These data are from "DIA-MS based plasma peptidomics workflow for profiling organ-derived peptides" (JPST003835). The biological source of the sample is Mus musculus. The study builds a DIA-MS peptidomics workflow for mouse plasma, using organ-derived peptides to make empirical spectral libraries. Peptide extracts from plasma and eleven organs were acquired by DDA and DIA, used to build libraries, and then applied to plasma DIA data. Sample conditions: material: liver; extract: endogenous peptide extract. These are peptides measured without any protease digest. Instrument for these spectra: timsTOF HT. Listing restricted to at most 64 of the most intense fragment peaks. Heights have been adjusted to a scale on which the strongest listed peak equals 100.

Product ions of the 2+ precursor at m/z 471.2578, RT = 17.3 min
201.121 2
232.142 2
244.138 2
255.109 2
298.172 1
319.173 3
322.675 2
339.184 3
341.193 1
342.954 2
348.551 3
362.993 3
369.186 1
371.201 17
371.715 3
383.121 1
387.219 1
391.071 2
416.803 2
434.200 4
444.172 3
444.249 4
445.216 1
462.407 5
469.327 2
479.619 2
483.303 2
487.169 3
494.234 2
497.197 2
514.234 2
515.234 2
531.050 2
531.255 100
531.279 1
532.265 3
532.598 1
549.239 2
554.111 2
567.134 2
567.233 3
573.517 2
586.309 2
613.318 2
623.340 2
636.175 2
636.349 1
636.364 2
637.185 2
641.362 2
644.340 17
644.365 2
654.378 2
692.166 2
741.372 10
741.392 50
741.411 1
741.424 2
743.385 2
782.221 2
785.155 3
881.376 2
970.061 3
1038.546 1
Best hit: SIPLPDRGS
ID confidence: confident
Share of listed intensity explained: 63%; Organism: Mus musculus; Neutral mass: 940.501 Da
Fragment ions: 201.12 -> b2 | 298.17 -> b3 | 319.17 -> y3 | 322.68 -> y6(2+) | 371.20 -> y7(2+) | 434.20 -> y4 | 514.23 -> y5-NH3 | 531.26 -> y5 | 623.34 -> b6 | 636.35 -> int(PLPDRG) | 644.34 -> y6 | 741.39 -> y7